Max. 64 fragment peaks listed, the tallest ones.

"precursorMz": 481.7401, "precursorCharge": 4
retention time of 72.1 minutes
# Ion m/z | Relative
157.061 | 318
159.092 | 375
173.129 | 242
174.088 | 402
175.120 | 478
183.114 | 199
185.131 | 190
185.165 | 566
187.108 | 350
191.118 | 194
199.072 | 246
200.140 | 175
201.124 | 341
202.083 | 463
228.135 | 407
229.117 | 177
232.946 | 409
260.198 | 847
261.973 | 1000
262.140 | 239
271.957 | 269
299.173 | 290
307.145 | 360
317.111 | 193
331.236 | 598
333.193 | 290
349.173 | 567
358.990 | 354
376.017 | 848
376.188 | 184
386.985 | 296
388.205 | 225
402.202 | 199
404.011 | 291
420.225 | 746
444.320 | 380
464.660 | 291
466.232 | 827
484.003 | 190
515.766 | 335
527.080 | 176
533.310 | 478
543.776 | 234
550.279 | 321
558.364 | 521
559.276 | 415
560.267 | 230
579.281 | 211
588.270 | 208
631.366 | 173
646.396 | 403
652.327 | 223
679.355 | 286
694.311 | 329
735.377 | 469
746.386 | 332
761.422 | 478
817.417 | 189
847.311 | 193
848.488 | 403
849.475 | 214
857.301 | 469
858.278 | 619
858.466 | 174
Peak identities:
ion	m/z
y2+	262.14
y3+	349.17
y5+	579.28
y6+	694.31
b2+	228.14
b4+	559.28
b6++	402.20
b7++	466.23
b8++	515.77
b9-H2O++	550.28
a2+	200.14
Rank 1: LNH[Carbamidomethyl]HPFQVSIDVMSDK
Confidence in the match: less likely
Other contenders: LNHH[Carbamidomethyl]PFQVSIDVMSDK - less likely; [Carbamidomethyl]-LNHHPFQVSIDVMSDK - less likely
Same sequence; the site is what is uncertain.
Observed mass: 1922.931 Da

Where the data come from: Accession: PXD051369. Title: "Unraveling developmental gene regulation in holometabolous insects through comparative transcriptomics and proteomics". Biological source: Bombyx mori. Peptides were produced with trypsin as the protease. The spectra come from Orbitrap Exploris 480, and fragmentation was by HCD.